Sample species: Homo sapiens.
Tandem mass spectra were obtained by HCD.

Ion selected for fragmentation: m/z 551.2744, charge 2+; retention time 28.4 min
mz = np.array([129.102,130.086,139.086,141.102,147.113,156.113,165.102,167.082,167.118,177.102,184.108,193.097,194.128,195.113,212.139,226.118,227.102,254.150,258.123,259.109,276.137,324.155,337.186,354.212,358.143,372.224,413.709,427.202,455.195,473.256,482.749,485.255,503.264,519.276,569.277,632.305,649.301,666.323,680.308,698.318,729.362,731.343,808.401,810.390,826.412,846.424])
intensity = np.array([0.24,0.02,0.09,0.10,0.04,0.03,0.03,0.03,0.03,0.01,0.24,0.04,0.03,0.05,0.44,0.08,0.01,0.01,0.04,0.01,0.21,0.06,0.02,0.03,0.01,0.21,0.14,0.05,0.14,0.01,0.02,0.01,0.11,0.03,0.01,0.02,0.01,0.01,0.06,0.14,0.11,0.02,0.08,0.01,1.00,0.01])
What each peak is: 129.102 is y1-H2O | 130.086 is y1-NH3 | 147.113 is y1 | 167.118 is int PP-CO | 195.113 is int PP | 212.139 is b2-CH4SO | 226.118 is int PQ | 227.102 is int PE | 258.123 is b2-H2O | 259.109 is b2-NH3 | 276.137 is b2 | 324.155 is int PPE | 354.212 is y3-H2O | 358.143 is int PEM | 372.224 is y3 | 413.709 is y7^2+ | 455.195 is int PPEM | 485.255 is y4-H2O | 503.264 is y4 | 519.276 is prec-CH4SO^2+ | 632.305 is y5 | 666.323 is b6-CH4SO | 680.308 is int PPEMPQ | 729.362 is y6 | 808.401 is y7-H2O | 826.412 is y7
ID: M(+15.99)KPPEMPQK
P(correct): 0.99
Modifications: oxidation on M1
Formula: C47H80N12O14S2
Calculated monoisotopic mass: 1100.5358 Da
Share of listed intensity explained: 78%
Backbone bonds with an ion: 6 of 8
Taxon: Homo sapiens
Residues the ladder does not order: M1-K2, P7-Q8